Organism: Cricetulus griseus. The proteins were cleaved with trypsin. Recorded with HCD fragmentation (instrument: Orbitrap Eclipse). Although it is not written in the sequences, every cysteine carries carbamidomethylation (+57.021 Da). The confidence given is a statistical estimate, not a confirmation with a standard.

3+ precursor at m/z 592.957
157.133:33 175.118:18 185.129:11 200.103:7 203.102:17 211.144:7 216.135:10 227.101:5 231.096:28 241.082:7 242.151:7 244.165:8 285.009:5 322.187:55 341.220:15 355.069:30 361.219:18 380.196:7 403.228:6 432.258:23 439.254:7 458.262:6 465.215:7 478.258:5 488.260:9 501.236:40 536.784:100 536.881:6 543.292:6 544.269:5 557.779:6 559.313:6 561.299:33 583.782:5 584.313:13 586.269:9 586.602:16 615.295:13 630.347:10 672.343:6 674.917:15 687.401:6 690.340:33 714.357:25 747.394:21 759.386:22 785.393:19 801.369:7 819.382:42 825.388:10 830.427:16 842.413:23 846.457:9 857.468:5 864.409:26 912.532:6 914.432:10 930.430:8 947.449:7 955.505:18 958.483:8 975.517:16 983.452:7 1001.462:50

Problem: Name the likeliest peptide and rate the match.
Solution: SKLETAEAQEEEASVR (0.99)

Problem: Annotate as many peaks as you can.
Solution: 1001.462 [y9-NH3], 819.382 [y7], 501.236 [y9-NH3++], 561.299 [y5], 690.340 [y6], 432.258 [y4], 759.386 [b7], 175.118 [y1], 361.219 [y3], 830.427 [b8], 630.347 [b6], 216.135 [b2], 930.430 [y8-NH3], 958.483 [b9], 465.215 [y8-H2O++], 947.449 [y8], 380.196 [b7++], 801.369 [y7-H2O], 458.262 [b4], 672.343 [y6-H2O], 543.292 [y5-H2O], 559.313 [b5], 544.269 [b10++]

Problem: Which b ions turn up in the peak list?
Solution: b2, b4, b5, b6, b7, b8, b9 and b10.